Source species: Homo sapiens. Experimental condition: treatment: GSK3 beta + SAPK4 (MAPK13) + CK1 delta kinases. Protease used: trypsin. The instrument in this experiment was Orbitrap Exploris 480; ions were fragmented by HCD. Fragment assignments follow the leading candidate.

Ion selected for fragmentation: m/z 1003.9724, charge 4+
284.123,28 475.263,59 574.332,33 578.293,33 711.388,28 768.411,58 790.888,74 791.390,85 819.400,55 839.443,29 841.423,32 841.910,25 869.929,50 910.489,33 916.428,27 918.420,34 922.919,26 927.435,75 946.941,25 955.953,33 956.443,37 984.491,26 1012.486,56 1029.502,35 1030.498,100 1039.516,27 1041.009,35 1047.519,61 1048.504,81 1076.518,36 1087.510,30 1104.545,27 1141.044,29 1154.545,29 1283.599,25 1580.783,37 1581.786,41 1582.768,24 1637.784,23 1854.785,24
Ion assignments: y4 (475.263), y5 (574.332), y6 (711.388), y7 (768.411), y8 (839.443), y9 (910.489), y10 (1039.516), y11 (1154.545), y12 (1283.599), y15 (1580.783), y15^2 (790.888), y16^2 (841.423), y17^2 (927.435), y18^2 (955.953), y19^2 (1012.486), y20^2 (1041.009), y21^2 (1076.518), y22^2 (1141.044), b10 (1047.519), y17-18^2 (918.420), y18-18^2 (946.941), b9-18 (916.428), b10-18 (1029.502), b10-17 (1030.498), b18-17^2 (922.919), int PEG (284.123), int PHTEI (578.293), y15^2+i (791.390), y15+i (1581.786)
Proposed peptide: QAAAQPHTEIPEGTTAEEAGIGD[Carbamidomethyl]TPSLEDEAAGHVTQAR (30%)
Precursor neutral mass: 4011.860 Da